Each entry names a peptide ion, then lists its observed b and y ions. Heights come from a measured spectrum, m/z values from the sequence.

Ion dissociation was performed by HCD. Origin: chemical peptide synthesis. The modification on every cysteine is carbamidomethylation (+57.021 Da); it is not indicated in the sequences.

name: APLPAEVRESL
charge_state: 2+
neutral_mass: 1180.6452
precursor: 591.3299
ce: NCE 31
MZ: [132.102, 169.097, 219.134, 282.181, 379.234, 450.271, 450.743, 504.278, 507.285, 525.783, 555.811, 579.314, 603.346, 732.389, 803.426, 900.479, 1013.563, 1110.615]
y: [1, 33, 1, 9, 1, 1, 38, 1, 3, 1, 2, 1, 7, 8, 13, 100, 14, 1]
assignment: ["y1", "b2", "y2", "b3", "b4", "b5", "y8++", "y4", "y9++", "b10++", "y10++", "b6", "y5", "y6", "y7", "y8", "y9", "y10"]

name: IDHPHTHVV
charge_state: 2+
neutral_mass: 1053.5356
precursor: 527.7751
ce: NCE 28
MZ: [217.155, 229.118, 345.190, 354.214, 366.177, 413.720, 419.701, 469.236, 471.233, 592.320, 600.289, 689.373, 701.337, 826.432, 838.395, 937.464, 941.459]
y: [22, 5, 9, 12, 68, 73, 100, 75, 22, 11, 5, 98, 6, 5, 40, 3, 5]
assignment: ["y2", "b2", "y6++", "y3", "b3", "y7++", "b7++", "b8++", "y8++", "y5", "b5", "y6", "b6", "y7", "b7", "b8", "y8"]

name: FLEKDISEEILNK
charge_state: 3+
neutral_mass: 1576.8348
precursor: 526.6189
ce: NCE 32
MZ: [147.113, 244.166, 261.156, 261.160, 317.166, 373.708, 374.240, 390.202, 416.724, 417.224, 481.745, 487.324, 518.297, 546.266, 594.827, 616.366, 633.324, 659.348, 659.350, 715.891, 745.409, 746.408, 832.441, 833.440, 945.525, 962.483, 1060.552, 1091.526, 1188.647, 1204.610]
y: [26, 4, 100, 100, 3, 2, 68, 5, 1, 3, 2, 42, 6, 2, 25, 47, 28, 30, 30, 24, 31, 29, 47, 28, 14, 7, 27, 11, 3, 3]
assignment: ["y1", "y4++", "y2", "b2", "b5++", "b6++", "y3", "b3", "y7++", "b7++", "b8++", "y4", "b4", "b9++", "y10++", "y5", "b5", "y11++", "b11++", "y12++", "y6", "b6", "y7", "b7", "y8", "b8", "y9", "b9", "y10", "b10"]

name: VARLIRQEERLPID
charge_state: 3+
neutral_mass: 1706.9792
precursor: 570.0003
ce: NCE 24
MZ: [134.045, 327.214, 344.182, 355.245, 419.275, 457.266, 483.796, 548.317, 613.367, 626.368, 634.852, 682.910, 691.394, 742.409]
y: [39, 21, 34, 89, 11, 17, 100, 33, 16, 28, 19, 41, 44, 37]
assignment: ["y1", "b3", "y3", "b6++", "b7++", "y4", "b8++", "b9++", "y5", "b10++", "y10++", "b11++", "y11++", "y6"]

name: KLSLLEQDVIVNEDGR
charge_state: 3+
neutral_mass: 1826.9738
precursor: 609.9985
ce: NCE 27
MZ: [175.119, 232.140, 242.186, 295.630, 329.218, 342.718, 345.164, 347.167, 401.706, 406.747, 442.302, 451.241, 464.261, 476.210, 513.795, 555.386, 570.337, 590.253, 619.871, 637.305, 684.429, 689.321, 741.414, 750.389, 802.405, 812.488, 901.474, 927.515, 1016.501, 1026.583, 1139.667, 1238.735]
y: [1, 19, 2, 3, 2, 1, 10, 12, 6, 2, 7, 1, 17, 17, 11, 14, 4, 88, 1, 1, 11, 100, 1, 1, 62, 5, 6, 54, 6, 62, 26, 2]
assignment: ["y1", "y2", "b2", "y5++", "b3", "b6++", "y6++", "y3", "y7++", "b7++", "b4", "y8++", "b8++", "y4", "b9++", "b5", "b10++", "y5", "b11++", "y11++", "b6", "y6", "b13++", "y13++", "y7", "b7", "y8", "b8", "y9", "b9", "b10", "b11"]

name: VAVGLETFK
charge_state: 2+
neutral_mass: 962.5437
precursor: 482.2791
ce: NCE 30
MZ: [147.113, 171.113, 270.181, 294.181, 327.203, 395.229, 397.226, 524.271, 637.356, 694.377, 793.445, 864.483]
y: [14, 90, 15, 11, 2, 12, 24, 12, 12, 87, 100, 41]
assignment: ["y1", "b2", "b3", "y2", "b4", "y3", "y7++", "y4", "y5", "y6", "y7", "y8"]